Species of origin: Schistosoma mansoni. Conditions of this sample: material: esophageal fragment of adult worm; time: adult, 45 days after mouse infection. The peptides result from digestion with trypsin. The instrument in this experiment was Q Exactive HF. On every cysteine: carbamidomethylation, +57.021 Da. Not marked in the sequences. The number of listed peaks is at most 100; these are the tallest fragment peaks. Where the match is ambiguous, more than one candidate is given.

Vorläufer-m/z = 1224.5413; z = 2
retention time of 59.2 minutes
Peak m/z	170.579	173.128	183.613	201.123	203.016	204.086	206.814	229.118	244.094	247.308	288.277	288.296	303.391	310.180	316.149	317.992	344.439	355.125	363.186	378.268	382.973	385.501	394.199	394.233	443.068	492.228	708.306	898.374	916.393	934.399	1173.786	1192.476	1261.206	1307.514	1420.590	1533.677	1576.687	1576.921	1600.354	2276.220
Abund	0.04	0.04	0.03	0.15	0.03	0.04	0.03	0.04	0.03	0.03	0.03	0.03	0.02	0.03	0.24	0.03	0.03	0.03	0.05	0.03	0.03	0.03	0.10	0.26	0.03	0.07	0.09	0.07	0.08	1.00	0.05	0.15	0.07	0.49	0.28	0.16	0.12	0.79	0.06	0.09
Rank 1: SLDIDQNELLDEEPETDESEK [99%]
Modified residues: none
Chemical formula: C100H158N24O47
Calculated mass: 2447.0711 Da
Share of listed intensity explained: 59%
Backbone bonds with an ion: 10 of 20
Measured neutral mass: 2447.068 Da
Order not shown by the fragments: S1-L2, I4-E8, P14-E15, T16-D17, S19-K21
Matched peaks: a2 (173.128), b2 (201.123), internal-LD (229.118), internal-DQ (244.094), b3 (316.149), y3 (363.186), y4 (492.228), y6 (708.306), b8-NH3 (898.374), y8-H2O (916.393), y8 (934.399), y10 (1192.476), y11 (1307.514), y12 (1420.590), y13 (1533.677)